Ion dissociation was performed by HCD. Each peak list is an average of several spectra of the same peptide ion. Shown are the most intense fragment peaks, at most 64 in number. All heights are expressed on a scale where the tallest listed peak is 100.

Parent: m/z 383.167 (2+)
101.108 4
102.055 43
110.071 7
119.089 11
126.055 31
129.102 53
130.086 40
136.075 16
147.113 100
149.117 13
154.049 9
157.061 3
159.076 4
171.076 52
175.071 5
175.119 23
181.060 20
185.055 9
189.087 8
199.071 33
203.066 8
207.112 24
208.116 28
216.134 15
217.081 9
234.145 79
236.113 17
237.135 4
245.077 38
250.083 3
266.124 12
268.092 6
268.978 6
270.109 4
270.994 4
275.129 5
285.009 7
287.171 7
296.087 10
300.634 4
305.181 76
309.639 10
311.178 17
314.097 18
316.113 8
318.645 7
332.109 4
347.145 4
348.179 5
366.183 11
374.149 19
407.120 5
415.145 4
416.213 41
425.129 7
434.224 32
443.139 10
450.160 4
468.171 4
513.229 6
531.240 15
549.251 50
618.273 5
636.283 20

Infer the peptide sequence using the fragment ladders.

The precursor ion (m/z 383.167, charge 2+) has a neutral mass of 764.319 Da.

y-ion ladder, read starting at the C-terminus, from H2O plus a proton (19.018):
y1 147.113: +128.095 = K
y2 234.145: +87.032 = S
y3 305.181: +71.036 = A
y4 434.224: +129.043 = E
y5 549.251: +115.027 = D
y6 636.283: +87.032 = S
From the end of the y ladder to the whole peptide (MH+): 129.04 = E

b series, read from the N-terminus, starting from a proton (1.007):
b2 217.081: +216.074 = a gap (could be C + L/I, or D + T, or E + S, in either order)
b3 332.109: +115.028 = D

We match the spectrum to ESDEASK, calculated mass 764.319 Da.

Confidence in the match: 0.99
Peaks accounted for: [(101.108, "imm K"), (102.055, "a1"), (129.102, "y1-H2O"), (130.086, "y1-NH3"), (147.113, "y1"), (159.076, "internal AS"), (175.071, "internal SD-CO"), (185.055, "internal SD-H2O"), (189.087, "a2"), (199.071, "b2-H2O"), (203.066, "internal SD"), (216.134, "y2-H2O"), (217.081, "b2"), (234.145, "y2"), (245.077, "internal DE"), (266.124, "y5-H2O++"), (275.129, "y5++"), (287.171, "y3-H2O"), (305.181, "y3"), (309.639, "y6-H2O++"), (314.097, "b3-H2O"), (316.113, "internal DEA"), (318.645, "y6++"), (332.109, "b3"), (416.213, "y4-H2O"), (434.224, "y4"), (443.139, "b4-H2O"), (531.240, "y5-H2O"), (549.251, "y5"), (618.273, "y6-H2O"), (636.283, "y6")]